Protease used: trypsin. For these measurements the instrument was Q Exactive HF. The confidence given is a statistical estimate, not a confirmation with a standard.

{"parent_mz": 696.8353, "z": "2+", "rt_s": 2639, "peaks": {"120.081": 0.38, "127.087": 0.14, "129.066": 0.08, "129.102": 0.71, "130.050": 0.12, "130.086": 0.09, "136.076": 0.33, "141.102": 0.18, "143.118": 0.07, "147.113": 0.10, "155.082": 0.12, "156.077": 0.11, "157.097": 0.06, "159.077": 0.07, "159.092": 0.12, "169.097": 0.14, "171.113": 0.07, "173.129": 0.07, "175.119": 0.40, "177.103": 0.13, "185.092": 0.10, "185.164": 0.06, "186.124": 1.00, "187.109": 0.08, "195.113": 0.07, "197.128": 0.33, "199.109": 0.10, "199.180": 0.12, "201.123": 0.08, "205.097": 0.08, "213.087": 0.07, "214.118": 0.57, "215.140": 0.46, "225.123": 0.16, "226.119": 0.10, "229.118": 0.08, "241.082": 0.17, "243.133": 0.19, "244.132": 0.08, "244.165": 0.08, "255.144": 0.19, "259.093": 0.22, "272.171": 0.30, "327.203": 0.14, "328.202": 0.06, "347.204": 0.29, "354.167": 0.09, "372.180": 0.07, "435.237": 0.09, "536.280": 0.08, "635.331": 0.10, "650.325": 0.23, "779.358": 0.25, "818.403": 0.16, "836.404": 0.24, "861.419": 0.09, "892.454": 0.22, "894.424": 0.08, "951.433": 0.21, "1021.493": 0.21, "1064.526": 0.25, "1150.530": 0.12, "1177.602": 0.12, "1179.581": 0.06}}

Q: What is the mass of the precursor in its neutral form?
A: It is 1391.656 Da, since (m/z − 1.00728) × 2 gives that value.

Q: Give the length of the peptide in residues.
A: Its length is 11 residues.

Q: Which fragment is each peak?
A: 215.140 a2, 175.119 y1, 136.076 imm(Y), 272.171 y2, 779.358 y6, 650.325 y5, 892.454 y7, 1021.493 y8, 243.133 b2, 255.144 y2-NH3, 225.123 b2-H2O, 1150.530 y9, 354.167 b3-H2O, 435.237 y3, 536.280 y4, 372.180 b3

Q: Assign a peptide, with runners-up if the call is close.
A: ELEELENTYPR
Match probability: 0.99
Probably co-isolated: NVILDSTSVDTAR (2+, m/z 695.86): 214.118 b2, 327.203 b3, 347.204 y3, 836.404 y8, 951.433 y9, 1064.526 y10, 1177.602 y11